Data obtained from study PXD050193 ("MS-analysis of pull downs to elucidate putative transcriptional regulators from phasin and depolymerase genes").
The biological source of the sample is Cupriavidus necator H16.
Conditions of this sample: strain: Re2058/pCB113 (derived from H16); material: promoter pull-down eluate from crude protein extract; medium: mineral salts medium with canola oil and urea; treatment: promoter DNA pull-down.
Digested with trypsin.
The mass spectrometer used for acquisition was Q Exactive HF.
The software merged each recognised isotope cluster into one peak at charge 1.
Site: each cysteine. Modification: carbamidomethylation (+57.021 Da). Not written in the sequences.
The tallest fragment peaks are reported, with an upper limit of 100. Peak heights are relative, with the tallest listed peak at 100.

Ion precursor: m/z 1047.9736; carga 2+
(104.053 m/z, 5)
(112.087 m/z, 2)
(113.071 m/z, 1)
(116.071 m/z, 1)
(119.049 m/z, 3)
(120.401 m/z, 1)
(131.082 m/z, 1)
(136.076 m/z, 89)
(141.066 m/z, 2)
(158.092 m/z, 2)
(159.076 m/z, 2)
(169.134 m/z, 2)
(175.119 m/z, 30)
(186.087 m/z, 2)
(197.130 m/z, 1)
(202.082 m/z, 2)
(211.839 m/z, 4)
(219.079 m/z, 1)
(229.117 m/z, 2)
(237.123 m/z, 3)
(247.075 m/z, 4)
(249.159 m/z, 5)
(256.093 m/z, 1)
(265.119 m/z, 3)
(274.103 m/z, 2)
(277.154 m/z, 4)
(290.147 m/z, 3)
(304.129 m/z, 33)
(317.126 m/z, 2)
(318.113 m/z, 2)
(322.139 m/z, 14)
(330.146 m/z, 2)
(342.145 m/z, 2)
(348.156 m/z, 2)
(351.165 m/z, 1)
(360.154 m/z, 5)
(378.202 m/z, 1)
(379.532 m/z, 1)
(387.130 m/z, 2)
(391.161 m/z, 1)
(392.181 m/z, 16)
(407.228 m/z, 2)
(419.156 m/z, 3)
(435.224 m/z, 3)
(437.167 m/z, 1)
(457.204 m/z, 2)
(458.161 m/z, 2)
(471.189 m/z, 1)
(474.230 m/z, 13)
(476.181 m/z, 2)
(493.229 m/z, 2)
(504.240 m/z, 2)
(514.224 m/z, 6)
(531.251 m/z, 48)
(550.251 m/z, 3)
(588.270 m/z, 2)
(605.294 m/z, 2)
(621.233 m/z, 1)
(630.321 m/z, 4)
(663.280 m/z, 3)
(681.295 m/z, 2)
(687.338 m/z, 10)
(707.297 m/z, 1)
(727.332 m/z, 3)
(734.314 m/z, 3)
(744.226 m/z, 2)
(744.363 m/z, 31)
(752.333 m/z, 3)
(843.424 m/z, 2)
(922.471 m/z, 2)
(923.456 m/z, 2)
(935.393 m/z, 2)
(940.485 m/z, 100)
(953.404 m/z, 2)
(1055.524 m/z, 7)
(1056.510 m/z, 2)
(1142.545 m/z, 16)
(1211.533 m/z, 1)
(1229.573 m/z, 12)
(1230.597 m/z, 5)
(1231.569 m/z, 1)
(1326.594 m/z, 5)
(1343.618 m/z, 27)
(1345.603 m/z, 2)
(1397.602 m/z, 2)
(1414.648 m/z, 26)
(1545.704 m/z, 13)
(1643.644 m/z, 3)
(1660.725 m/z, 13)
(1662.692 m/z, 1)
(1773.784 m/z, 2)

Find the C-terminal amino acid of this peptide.
Arginine, symbol R.

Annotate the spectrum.
  104.053 Imm-M
  112.087 Imm-R-NH3
  131.082 a2
  136.076 Imm-Y
  141.066 b2-H2O
  158.092 y1-NH3
  159.076 b2
  169.134 internal PV-CO
  175.119 y1
  186.087 internal AN
  197.130 internal PV
  202.082 internal NS
  219.079 internal DM-CO
  229.117 internal LD
  237.123 internal TY-CO
  247.075 internal DM
  249.159 internal YL-CO
  265.119 internal TY
  277.154 internal YL
  290.147 y2
  304.129 b3-H2O
  317.126 internal MAN
  318.113 internal DMA
  322.139 b3
  360.154 y3-NH3
  378.202 internal TYL
  392.181 internal YLD
  407.228 a4
  435.224 b4
  457.204 y4-NH3
  474.230 y4
  493.229 internal TYLD
  514.224 y5-NH3
  531.251 y5
  550.251 b5
  630.321 y6
  663.280 b6-H2O
  681.295 b6
  687.338 y7
  727.332 y8-NH3
  734.314 b7-H2O
  744.363 y8
  752.333 b7
  843.424 y9
  922.471 y10-H2O
  923.456 y10-NH3
  935.393 b9-H2O
  940.485 y10
  953.404 b9
  1142.545 y12
  1229.573 y13
  1326.594 y14-NH3
  1343.618 y14
  1414.648 y15
  1545.704 y16
  1660.725 y17

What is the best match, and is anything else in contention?
GTYLDMANSSDPVGGVGPSDR (secure)

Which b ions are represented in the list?
b2, b3, b4, b5, b6, b7 and b9.

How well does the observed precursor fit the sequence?
The calculated m/z is 1047.9735, so the error is +0.1 ppm.

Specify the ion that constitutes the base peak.
m/z 940.485 represents y10, namely the last 10 residues (PVGGVGPSDR), charge 1+.

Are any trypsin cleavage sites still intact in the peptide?
Missed cleavages: none.